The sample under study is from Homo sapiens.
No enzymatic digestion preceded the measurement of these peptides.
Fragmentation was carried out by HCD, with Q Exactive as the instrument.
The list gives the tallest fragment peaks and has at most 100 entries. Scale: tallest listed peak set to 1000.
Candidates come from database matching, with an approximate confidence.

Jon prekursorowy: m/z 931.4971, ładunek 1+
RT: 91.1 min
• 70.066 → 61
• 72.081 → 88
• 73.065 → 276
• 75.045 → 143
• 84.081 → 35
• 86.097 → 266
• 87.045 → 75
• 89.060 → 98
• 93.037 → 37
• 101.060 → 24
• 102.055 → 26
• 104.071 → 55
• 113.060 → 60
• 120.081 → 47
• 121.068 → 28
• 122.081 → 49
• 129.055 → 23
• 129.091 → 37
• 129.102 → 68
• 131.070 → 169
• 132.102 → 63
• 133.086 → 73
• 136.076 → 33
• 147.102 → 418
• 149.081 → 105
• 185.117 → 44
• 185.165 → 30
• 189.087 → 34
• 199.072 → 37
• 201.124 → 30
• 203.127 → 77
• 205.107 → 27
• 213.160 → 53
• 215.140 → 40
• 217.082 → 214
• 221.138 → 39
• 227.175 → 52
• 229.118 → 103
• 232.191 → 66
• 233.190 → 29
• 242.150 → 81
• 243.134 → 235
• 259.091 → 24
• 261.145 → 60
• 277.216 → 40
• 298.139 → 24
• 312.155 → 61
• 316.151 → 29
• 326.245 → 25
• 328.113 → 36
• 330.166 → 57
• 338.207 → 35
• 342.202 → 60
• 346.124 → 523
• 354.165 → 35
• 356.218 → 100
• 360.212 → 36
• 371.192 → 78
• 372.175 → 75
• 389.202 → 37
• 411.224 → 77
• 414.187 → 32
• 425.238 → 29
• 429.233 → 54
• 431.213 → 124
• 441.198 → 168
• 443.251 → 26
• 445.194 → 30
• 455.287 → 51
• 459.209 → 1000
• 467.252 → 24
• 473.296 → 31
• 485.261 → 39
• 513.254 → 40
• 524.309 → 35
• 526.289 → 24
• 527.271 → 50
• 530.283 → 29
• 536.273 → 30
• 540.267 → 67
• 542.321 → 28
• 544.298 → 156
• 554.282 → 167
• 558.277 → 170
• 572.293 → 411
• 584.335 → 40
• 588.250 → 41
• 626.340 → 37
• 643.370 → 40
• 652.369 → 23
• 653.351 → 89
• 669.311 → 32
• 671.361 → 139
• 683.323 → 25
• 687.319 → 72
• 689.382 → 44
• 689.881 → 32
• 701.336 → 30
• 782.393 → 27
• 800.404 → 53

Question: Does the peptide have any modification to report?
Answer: No, nothing to report.

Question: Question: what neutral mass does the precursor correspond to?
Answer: Result 930.490 Da; calc: (m/z − 1.00728) × 1.

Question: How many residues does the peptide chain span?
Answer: The peptide has 8 residues.

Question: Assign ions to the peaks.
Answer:
132.102 → y1
261.145 → y2
360.212 → y3
473.296 → y4
217.082 → b2
346.124 → b3
459.209 → b4
572.293 → b5
671.361 → b6
800.404 → b7
243.134 → y2-H2O
342.202 → y3-H2O
455.287 → y4-H2O
441.198 → b4-H2O
554.282 → b5-H2O
653.351 → b6-H2O
782.393 → b7-H2O
189.087 → a2
431.213 → a4
544.298 → a5
643.370 → a6
185.165 → IV-CO internal
201.124 → VE-CO internal
213.160 → IV internal
227.175 → LI internal
229.118 → VE internal
259.091 → EE internal
326.245 → LIV internal
338.207 → ELI-H2O internal
354.165 → EEL-H2O internal
356.218 → ELI internal
372.175 → EEL internal
485.261 → EELI internal
72.081 → immonium V
86.097 → immonium L/I
102.055 → immonium E

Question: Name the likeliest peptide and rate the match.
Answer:
#1 SEELIVEL, probability 99%

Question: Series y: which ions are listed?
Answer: y1, y2, y3 and y4.